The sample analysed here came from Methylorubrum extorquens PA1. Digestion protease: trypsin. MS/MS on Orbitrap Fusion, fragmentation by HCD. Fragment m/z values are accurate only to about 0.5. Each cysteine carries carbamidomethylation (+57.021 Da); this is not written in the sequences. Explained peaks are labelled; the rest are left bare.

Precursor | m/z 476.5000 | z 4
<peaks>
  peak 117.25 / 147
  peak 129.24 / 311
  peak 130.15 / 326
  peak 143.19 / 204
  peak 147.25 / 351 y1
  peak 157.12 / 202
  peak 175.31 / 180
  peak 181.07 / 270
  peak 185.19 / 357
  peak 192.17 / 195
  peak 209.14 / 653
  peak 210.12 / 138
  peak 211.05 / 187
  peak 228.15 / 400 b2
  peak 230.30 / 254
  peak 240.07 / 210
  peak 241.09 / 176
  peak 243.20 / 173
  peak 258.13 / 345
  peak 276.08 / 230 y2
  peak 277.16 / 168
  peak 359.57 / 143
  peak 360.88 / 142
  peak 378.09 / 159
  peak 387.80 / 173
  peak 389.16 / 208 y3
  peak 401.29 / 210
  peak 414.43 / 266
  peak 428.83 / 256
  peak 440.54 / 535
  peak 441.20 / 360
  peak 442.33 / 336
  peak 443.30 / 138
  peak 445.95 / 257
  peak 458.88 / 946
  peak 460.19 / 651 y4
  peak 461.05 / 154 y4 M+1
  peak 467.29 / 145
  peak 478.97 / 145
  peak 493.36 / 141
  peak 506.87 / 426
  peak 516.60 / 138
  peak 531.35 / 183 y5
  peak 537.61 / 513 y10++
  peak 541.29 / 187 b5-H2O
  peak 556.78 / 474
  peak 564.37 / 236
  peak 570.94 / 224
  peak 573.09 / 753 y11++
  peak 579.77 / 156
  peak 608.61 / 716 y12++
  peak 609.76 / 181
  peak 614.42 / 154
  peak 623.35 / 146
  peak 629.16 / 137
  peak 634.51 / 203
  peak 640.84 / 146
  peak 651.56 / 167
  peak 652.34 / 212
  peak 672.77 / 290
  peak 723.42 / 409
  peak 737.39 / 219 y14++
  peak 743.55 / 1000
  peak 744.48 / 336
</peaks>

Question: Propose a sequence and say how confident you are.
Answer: VQTTEEAAERSGLAALEK
Assignment confidence: secure, 99%
Alternatives: none in contention

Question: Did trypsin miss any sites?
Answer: 1, C-terminal to R10.